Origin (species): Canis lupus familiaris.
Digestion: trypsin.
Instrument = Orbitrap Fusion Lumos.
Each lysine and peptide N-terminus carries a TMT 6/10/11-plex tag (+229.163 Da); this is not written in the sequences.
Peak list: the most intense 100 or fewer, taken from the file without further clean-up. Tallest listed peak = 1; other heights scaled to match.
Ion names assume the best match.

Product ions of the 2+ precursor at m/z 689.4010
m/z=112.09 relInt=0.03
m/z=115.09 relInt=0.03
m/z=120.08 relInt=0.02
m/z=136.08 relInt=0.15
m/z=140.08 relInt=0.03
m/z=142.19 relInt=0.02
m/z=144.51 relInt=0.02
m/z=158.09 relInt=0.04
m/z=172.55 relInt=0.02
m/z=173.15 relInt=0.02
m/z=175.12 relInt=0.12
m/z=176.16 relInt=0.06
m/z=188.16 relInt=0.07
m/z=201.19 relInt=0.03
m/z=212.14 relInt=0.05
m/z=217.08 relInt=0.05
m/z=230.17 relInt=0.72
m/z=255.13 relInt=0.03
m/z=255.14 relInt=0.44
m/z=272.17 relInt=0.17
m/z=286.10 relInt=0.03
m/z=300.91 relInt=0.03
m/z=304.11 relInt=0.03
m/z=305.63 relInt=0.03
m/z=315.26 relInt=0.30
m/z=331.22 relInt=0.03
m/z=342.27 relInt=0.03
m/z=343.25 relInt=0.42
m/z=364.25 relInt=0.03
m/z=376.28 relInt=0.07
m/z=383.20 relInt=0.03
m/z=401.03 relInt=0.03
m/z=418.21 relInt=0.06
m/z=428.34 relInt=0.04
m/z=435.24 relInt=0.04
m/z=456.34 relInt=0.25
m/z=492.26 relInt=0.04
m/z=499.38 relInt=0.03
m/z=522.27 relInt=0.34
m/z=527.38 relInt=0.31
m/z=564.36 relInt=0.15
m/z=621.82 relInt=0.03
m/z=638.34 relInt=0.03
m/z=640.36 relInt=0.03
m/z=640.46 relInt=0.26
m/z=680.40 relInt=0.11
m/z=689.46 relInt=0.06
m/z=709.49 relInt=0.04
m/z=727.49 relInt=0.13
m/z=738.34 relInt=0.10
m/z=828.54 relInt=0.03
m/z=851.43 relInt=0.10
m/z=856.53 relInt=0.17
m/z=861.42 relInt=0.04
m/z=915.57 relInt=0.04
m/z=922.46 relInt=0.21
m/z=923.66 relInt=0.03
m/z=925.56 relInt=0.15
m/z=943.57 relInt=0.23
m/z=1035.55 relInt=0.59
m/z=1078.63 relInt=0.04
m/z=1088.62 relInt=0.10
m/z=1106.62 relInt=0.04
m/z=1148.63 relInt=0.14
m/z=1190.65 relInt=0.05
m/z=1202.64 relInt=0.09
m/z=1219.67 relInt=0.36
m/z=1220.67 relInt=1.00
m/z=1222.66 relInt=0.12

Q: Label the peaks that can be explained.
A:
y1 +R: 175.12
y2 +P: 272.17
y3 +Y: 435.24
y4 +S: 522.27
y6 +SE: 738.34
y7 +I: 851.43
y8 +A: 922.46
y9 +L: 1035.55
b1 +I: 343.25
b2 +L: 456.34
b3 +A: 527.38
b4 +I: 640.46
b5 +S: 727.49
b6 +E: 856.53
b7 +S: 943.57
b8 +Y: 1106.62
y1-17: 158.09
y2-17: 255.14
y3-17: 418.21
b5-18: 709.49
b7-18: 925.56
b8-18: 1088.62
a1: 315.26
a2: 428.34
a3: 499.38
a6: 828.54
a7: 915.57
a8: 1078.63
p-18(2+): 680.40
int. SE: 217.08
int. SES-18: 286.10
int. SES: 304.11
immonium R-17: 112.09
immonium Y: 136.08
whole tag: 230.17

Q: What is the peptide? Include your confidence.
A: {"ILAISESYPR": "99%"}

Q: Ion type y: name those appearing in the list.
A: y1, y2, y3, y4, y6, y7, y8 and y9.

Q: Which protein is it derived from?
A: Desmoglein 3 (DSG2, A0A8C0SFV3), residues 467 to 476.